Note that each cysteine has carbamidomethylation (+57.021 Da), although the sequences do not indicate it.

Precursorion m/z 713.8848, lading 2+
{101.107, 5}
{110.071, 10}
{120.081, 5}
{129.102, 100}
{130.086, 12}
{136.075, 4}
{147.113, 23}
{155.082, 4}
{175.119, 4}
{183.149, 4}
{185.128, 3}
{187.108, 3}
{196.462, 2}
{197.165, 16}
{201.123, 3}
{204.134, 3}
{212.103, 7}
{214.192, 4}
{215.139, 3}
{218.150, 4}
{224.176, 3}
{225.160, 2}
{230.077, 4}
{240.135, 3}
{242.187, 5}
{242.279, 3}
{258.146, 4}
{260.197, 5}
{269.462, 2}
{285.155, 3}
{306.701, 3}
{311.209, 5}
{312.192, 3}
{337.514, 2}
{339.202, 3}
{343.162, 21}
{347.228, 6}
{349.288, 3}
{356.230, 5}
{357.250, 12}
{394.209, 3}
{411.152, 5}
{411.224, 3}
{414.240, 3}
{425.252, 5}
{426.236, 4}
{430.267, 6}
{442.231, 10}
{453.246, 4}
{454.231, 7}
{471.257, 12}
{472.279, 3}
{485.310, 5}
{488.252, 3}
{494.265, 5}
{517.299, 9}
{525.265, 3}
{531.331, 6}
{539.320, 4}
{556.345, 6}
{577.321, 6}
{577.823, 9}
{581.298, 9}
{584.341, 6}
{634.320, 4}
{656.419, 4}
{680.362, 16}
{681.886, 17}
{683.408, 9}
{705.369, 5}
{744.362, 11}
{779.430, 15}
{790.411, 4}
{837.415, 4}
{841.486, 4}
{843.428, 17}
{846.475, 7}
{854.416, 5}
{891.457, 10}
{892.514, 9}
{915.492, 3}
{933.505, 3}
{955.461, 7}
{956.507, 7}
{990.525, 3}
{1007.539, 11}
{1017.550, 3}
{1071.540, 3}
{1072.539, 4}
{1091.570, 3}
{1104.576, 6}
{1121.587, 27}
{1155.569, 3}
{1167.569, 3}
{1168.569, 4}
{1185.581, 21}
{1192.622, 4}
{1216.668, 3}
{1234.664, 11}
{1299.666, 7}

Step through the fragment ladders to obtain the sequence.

A precursor at m/z 713.8848 with charge 2+ means a neutral mass of 1425.755 Da.

y fragments, read from the C-terminus, starting with one water and one proton (19.018):
y1 147.113: +128.095 = K
y2 260.197: +113.084 = L/I
y3 347.228: +87.031 = S
y4 494.265: +147.037 = M(+15.99)
y5 581.298: +87.033 = S
y6 744.362: +163.064 = Y
y7 843.428: +99.066 = V
y8 956.507: +113.079 = L/I
y9 1071.540: +115.033 = D
y10 1185.581: +114.041 = N
Difference between MH+ and the last y ion: 241.18 = a gap (could be K + L/I, in either order)

b series, reading in from the N-terminus, initial value a proton (1.007):
b2 242.187: +241.180 = a gap (could be K + L/I, in either order)
b3 356.230: +114.043 = N
b4 471.257: +115.027 = D
b5 584.341: +113.084 = L/I
b6 683.408: +99.067 = V
b7 846.475: +163.067 = Y
b8 933.505: +87.030 = S
b10 1167.569: +234.064 = a gap (could be M(+15.99) + S, in either order)
Difference between MH+ less water and the last b ion: 241.18 = a gap (could be K + L/I, in either order)

Partial sequence: [gap 241.180]NDLVYSM[Oxidation]SLK. Mass does not tell L from I, so L stands for either.

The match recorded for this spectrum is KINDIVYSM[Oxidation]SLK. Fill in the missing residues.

241.180 Da is KI, whose residues add up to 241.179.
Peptide mass: 1425.754 Da (calculated).

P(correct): 99%
What each peak is:
147.113	y1 +K
260.197	y2 +L
347.228	y3 +S
494.265	y4 +M[Oxidation]
581.298	y5 +S
744.362	y6 +Y
843.428	y7 +V
956.507	y8 +I
1071.540	y9 +D
1185.581	y10 +N
242.187	b2 +KI
356.230	b3 +N
471.257	b4 +D
584.341	b5 +I
683.408	b6 +V
846.475	b7 +Y
933.505	b8 +S
1167.569	b10 +M[Oxidation]S
129.102	y1-H2O
130.086	y1-NH3
430.267	y4-CH4SO
517.299	y5-CH4SO
680.362	y6-CH4SO
779.430	y7-CH4SO
892.514	y8-CH4SO
1007.539	y9-CH4SO
1121.587	y10-CH4SO
1234.664	y11-CH4SO
224.176	b2-H2O
225.160	b2-NH3
339.202	b3-NH3
453.246	b4-H2O
454.231	b4-NH3
915.492	b8-H2O
1216.668	b11-CH4SO
101.107	a1
214.192	a2
556.345	a5
681.886	prec-CH4SO++
705.369	prec-NH3++
343.162	IND internal
442.231	NDIV internal
136.075	Y immonium
1072.539	y9 13C
1168.569	b10 13C